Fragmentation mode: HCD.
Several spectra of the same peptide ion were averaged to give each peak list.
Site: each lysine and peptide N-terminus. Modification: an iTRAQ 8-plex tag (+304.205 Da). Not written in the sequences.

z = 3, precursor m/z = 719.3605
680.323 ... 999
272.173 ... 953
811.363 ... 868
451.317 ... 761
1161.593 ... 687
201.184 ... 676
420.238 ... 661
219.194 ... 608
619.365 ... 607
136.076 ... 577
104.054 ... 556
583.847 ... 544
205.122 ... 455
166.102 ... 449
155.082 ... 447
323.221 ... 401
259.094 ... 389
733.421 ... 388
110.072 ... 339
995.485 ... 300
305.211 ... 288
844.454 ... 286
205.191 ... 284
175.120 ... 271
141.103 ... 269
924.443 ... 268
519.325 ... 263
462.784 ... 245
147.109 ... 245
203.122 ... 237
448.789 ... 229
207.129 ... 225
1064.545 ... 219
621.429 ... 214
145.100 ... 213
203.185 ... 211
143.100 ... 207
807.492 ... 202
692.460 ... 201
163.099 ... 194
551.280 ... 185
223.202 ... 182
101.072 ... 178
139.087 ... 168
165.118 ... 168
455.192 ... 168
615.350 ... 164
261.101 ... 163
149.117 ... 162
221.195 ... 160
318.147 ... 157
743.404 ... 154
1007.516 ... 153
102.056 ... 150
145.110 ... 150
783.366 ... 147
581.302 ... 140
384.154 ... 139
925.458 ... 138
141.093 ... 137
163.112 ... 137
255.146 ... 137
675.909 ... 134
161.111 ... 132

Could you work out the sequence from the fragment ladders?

The 3+ precursor ion, m/z 719.3605, has neutral mass 2155.060 Da.

Take water plus a proton (19.018) as the start and read the y series from the C-terminus:
y1 175.120: +156.102 = R
y2 272.173: +97.053 = P
y? 615.350: +343.177 = an open gap
y? 743.404: +128.054 = Q
y? 844.454: +101.050 = T
y? 1007.516: +163.062 = Y
y? 1064.545: +57.029 = G
y? 1161.593: +97.048 = P
Last y ion to whole peptide (MH+): 994.47 = an open gap

b ions, from the N-terminus, starting at a proton (1.007):
b1 420.238: +419.231 = D with the terminal +304.21
b2 551.280: +131.042 = M
b3 680.323: +129.043 = E
b4 811.363: +131.040 = M
b5 924.443: +113.080 = L/I
b6 995.485: +71.042 = A

Partial sequence: DMEMLAPGYTQ[gap 343.177]PR. Read L as L or I.

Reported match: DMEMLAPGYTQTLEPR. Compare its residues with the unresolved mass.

The gap of 343.177 is TLE, calculated 343.174.
Peptide mass: 2155.060 Da (calculated).

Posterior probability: 0.99
Fragment annotation: 101.07 immonium Q, 102.06 immonium E, 104.05 immonium M, 136.08 immonium Y, 175.12 y(1), 255.15 y(2)-17, 272.17 y(2), 305.21 cleaved tag, 318.15 int(PGY), 420.24 b(1), 551.28 b(2), 581.30 y(10)^2+, 615.35 y(5), 680.32 b(3), 743.40 y(6), 783.37 a(4), 811.36 b(4), 844.45 y(7), 924.44 b(5), 925.46 b(5) isotope, 995.49 b(6), 1007.52 y(8), 1064.55 y(9), 1161.59 y(10)